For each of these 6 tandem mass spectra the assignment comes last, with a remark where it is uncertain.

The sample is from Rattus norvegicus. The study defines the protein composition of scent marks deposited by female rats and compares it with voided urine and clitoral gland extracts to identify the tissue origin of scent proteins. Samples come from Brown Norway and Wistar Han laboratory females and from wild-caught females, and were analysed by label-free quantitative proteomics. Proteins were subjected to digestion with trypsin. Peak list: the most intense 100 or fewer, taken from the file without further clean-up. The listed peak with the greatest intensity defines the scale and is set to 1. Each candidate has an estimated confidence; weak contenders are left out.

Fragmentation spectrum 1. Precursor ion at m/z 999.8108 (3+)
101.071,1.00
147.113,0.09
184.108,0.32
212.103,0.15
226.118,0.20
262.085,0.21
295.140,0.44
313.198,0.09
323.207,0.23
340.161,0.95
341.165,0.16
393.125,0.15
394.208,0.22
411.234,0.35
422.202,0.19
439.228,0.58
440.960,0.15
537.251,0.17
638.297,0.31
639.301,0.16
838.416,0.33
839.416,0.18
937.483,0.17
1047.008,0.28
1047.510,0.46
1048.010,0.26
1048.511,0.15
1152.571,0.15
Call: (cam)-GPQVYTMAPPKEEMTQSQVSITC(cam)MVK
ID confidence: 0.40
Observed mass: 2996.411 Da
Identified fragments: {"147.113": "y1+", "537.251": "y4+", "638.297": "y5+", "838.416": "y7+", "937.483": "y8+", "1152.571": "y10+", "1047.008": "y18++", "212.103": "b2+", "340.161": "b3+", "439.228": "b4+", "422.202": "b4-NH3+", "184.108": "a2+", "411.234": "a4+", "226.118": "PQ internal", "262.085": "TC(cam) internal", "323.207": "PPK internal", "393.125": "TC(cam)M internal", "101.071": "Q immonium", "341.165": "b3+ 13C", "639.301": "y5+ 13C", "839.416": "y7+ 13C", "1047.510": "y18++ 13C", "1048.010": "y18++ 13C2", "1048.511": "y18++ 13C3"}

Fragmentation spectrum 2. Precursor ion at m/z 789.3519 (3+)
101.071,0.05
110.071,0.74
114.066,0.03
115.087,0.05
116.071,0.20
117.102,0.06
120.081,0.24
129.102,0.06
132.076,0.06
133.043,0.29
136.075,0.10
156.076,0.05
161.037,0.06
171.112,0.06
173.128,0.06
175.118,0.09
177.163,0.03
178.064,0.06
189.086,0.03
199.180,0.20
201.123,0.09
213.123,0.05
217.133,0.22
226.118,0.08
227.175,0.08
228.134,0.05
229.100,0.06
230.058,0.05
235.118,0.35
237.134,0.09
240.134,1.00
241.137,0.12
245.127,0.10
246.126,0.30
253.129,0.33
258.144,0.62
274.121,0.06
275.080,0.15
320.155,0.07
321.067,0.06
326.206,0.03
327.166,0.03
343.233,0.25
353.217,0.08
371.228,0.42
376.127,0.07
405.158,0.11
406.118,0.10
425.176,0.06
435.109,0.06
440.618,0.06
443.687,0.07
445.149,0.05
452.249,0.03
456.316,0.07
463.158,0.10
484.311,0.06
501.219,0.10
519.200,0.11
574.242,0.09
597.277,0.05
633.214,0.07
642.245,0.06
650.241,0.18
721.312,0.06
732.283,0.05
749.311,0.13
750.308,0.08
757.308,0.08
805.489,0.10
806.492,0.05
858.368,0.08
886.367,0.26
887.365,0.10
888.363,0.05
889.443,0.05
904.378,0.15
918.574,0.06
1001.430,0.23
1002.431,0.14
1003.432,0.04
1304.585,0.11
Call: GSLIISTNC(cam)C(cam)SATPFC(cam)NMVHP
ID confidence: 0.90
Modifications: carbamidomethylation on C9, carbamidomethylation on C10 and carbamidomethylation on C16 | Calculated mass: 2365.0323 Da | Mass error: +0.7 ppm | Observed mass: 2365.034 Da
Identified fragments: {"116.071": "y1+", "253.129": "y2+", "597.277": "y5+", "757.308": "y6+", "904.378": "y7+", "1001.430": "y8+", "501.219": "y8++", "258.144": "b3+", "371.228": "b4+", "484.311": "b5+", "235.118": "y2-H2O+", "240.134": "b3-H2O+", "353.217": "b4-H2O+", "343.233": "a4+", "456.316": "a5+", "173.128": "SL-CO internal", "189.086": "ST internal", "199.180": "LI-CO internal", "201.123": "SL internal", "217.133": "PF-CO internal", "227.175": "LI internal", "237.134": "VH internal", "245.127": "PF internal", "275.080": "NC(cam) internal", "321.067": "C(cam)C(cam) internal", "376.127": "TNC(cam) internal", "405.158": "PFC(cam) internal", "406.118": "C(cam)NM internal", "435.109": "NC(cam)C(cam) internal", "463.158": "STNC(cam) internal", "519.200": "PFC(cam)N internal", "650.241": "PFC(cam)NM internal", "749.311": "PFC(cam)NMV internal", "110.071": "H immonium", "120.081": "F immonium", "133.043": "C(cam) immonium", "241.137": "b3-H2O+ 13C", "750.308": "PFC(cam)NMV internal 13C", "1002.431": "y8+ 13C", "1003.432": "y8+ 13C2"}

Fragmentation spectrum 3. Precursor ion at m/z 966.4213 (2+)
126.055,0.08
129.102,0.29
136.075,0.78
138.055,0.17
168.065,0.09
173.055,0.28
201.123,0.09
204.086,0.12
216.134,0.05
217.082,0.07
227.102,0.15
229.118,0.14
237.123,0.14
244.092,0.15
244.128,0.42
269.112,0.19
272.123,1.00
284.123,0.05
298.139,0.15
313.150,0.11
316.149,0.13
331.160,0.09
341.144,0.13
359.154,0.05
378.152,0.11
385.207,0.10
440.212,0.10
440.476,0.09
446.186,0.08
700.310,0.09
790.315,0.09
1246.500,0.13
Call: DGVLDSVTDQDSKDSTYS
ID confidence: 0.90
Modifications: none | Calculated mass: 1930.8280 Da | Mass error: +0.0 ppm | Observed mass: 1930.828 Da
Identified fragments: {"269.112": "y2+", "700.310": "y6+", "1246.500": "y11+", "173.055": "b2+", "272.123": "b3+", "385.207": "b4+", "244.128": "a3+", "201.123": "VT internal", "216.134": "SK internal", "217.082": "TD internal", "229.118": "LD internal", "244.092": "DQ internal", "298.139": "LDS-H2O internal", "313.150": "DSK-H2O internal", "316.149": "LDS internal", "331.160": "DSK internal", "446.186": "DSKD internal", "136.075": "Y immonium"}

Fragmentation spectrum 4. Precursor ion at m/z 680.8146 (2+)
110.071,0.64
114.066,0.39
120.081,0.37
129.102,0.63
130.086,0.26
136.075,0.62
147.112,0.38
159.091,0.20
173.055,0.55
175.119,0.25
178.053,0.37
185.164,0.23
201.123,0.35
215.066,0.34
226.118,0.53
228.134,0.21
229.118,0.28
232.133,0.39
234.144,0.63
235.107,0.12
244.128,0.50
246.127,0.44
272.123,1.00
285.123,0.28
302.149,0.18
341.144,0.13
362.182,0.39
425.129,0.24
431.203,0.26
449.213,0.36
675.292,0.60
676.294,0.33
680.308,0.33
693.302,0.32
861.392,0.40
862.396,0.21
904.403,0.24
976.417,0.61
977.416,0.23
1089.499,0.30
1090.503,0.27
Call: DGVLDSVTD(-h2o)QDSK
ID confidence: 0.40
Runners-up: DGVLDSVTDQD(-h2o)SK (confidence 0.35); DGVLDSVT(-h2o)DQDSK (confidence 0.10)
Observed mass: 1359.615 Da
Identified fragments (top candidate): {"147.112": "y1+", "234.144": "y2+", "675.292": "y6+", "861.392": "y8+", "431.203": "y8++", "976.417": "y9+", "1089.499": "y10+", "173.055": "b2+", "272.123": "b3+", "129.102": "y1-H2O+", "130.086": "y1-NH3+", "244.128": "a3+", "676.294": "y6+ 13C", "862.396": "y8+ 13C", "977.416": "y9+ 13C", "1090.503": "y10+ 13C"}

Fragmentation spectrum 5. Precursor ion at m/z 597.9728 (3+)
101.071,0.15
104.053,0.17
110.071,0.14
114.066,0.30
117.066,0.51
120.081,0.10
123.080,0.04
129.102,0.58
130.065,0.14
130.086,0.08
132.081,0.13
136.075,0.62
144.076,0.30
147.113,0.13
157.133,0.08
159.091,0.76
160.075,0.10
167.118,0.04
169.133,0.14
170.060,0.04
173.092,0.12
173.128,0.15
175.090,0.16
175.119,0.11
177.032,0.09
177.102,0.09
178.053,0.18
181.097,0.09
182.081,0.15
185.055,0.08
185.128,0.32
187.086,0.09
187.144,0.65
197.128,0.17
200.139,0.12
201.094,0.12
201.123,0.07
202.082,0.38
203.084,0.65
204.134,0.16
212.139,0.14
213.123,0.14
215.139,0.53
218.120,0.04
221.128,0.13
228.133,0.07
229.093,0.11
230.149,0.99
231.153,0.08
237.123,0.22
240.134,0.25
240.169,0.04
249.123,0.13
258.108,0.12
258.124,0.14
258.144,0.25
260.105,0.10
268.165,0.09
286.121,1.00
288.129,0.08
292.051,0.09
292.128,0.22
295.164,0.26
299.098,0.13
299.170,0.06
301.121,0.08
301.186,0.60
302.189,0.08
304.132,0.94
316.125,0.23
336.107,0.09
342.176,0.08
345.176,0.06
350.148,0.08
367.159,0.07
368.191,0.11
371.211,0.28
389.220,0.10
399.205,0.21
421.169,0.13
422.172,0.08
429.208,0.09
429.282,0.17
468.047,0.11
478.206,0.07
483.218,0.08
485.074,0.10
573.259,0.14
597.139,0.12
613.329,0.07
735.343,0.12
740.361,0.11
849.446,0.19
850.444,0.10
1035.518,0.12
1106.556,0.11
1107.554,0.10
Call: (cam)-SISNNLAWYQEKPGK
ID confidence: 0.75
Observed mass: 1790.897 Da
Identified fragments: {"147.113": "y1+", "204.134": "y2+", "301.186": "y3+", "429.282": "y4+", "849.446": "y7+", "1035.518": "y8+", "1106.556": "y9+", "258.144": "b2+", "345.176": "b3+", "573.259": "b5+", "129.102": "y1-H2O+", "130.086": "y1-NH3+", "240.134": "b2-H2O+", "740.361": "b7-NH3+", "117.066": "a1+", "230.149": "a2+", "299.170": "NLA internal", "316.125": "SNN internal", "342.176": "NNL internal", "421.169": "YQE internal", "429.208": "ISNN internal", "478.206": "WYQ internal", "101.071": "Q immonium", "136.075": "Y immonium", "159.091": "W immonium", "231.153": "a2+ 13C", "302.189": "y3+ 13C", "850.444": "y7+ 13C", "1107.554": "y9+ 13C"}

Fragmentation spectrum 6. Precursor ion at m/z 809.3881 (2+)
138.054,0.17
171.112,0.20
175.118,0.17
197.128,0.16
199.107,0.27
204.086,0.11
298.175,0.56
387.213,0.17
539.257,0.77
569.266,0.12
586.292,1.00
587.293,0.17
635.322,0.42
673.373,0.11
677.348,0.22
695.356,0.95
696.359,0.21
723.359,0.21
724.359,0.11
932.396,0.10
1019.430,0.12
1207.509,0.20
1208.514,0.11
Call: TPVISTSGSSDPGQER
ID confidence: 0.90
Modifications: none | Calculated mass: 1616.7642 Da | Mass error: -1.6 ppm | Observed mass: 1616.762 Da
Identified fragments: {"175.118": "y1+", "586.292": "y5+", "932.396": "y9+", "1019.430": "y10+", "1207.509": "y12+", "199.107": "b2+", "298.175": "b3+", "569.266": "y5-NH3+", "171.112": "a2+", "197.128": "PV internal", "587.293": "y5+ 13C", "1208.514": "y12+ 13C"}